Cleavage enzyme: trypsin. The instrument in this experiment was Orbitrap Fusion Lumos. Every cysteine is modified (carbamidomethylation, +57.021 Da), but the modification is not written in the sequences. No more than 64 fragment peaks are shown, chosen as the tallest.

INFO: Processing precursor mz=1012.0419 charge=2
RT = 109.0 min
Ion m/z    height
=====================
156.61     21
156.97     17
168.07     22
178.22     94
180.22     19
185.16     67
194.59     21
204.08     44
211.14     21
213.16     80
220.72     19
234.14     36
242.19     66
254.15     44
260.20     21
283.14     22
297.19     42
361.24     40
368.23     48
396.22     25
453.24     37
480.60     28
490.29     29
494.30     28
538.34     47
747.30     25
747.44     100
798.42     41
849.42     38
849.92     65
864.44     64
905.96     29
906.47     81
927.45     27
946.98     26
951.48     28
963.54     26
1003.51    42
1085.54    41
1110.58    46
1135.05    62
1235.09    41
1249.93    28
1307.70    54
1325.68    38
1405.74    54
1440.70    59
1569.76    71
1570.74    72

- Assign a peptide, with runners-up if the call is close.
  * LVLKEDNTFVCTLETLK [99%]

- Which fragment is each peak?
  b2 213.16, y13 1569.76, a2 185.16, y2-H2O 242.19, y14 2+ isotope 849.92, y7 864.44, y12 1440.70, y9 1110.58, precursor-NH3 2+ 1003.51, y3 361.24, y14 2+ 849.42, y11 1325.68, y15 2+ 905.96, y4 490.29, y16-NH3 2+ 946.98, y2 260.20

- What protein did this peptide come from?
  BTB/POZ domain-containing protein KCTD4 (KCTD4, Q8WVF5), residues 208 to 224.

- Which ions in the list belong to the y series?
  y2, y3, y4, y7, y9, y11, y12, y13, y14 and y15.